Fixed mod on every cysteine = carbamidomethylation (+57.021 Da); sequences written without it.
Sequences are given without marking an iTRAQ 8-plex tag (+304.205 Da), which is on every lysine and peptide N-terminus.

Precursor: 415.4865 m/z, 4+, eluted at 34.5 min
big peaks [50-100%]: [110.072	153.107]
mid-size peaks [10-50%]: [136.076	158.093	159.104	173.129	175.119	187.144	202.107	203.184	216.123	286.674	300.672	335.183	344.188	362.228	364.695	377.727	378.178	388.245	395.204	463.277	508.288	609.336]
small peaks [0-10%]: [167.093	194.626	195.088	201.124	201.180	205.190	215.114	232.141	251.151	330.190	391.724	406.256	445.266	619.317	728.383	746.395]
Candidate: TGHSLLHTLYGR
How sure: high, 99%
Modified residues: only the fixed ones
Calculated monoisotopic mass: 1657.9207 Da
Explained intensity: 65%
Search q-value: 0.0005
Fragment assignments: 110.072 is immonium H, 335.183 is b4-18(2+), 395.204 is y3, 175.119 is y1, 344.188 is b4(2+), 463.277 is b2, 508.288 is y4, 609.336 is y5, 136.076 is immonium Y, 300.672 is b3(2+), 173.129 is int SL-28, 158.093 is y1-17, 378.178 is y3-17, 364.695 is y6-18(2+), 215.114 is y2-17, 195.088 is int GH, 232.141 is y2, 445.266 is b2-18, 728.383 is y6-18, 391.724 is b5-18(2+), 406.256 is b1, 746.395 is y6, 251.151 is int LH, 167.093 is int GH-28, 201.124 is int SL

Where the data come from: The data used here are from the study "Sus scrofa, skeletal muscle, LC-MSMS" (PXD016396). The biological material was derived from Sus scrofa domesticus. Sample details: run type: fraction series; strain: Duroc x Landrace x Large White crossbred; material: longissimus dorsi skeletal muscle; multiplexed diets: control (1.31% lysine), lysine deficiency (0.83% lysine), lysine rescue, pooled reference; fraction: 14. For digestion, trypsin was used. How were the spectra acquired? On Orbitrap Fusion, using HCD.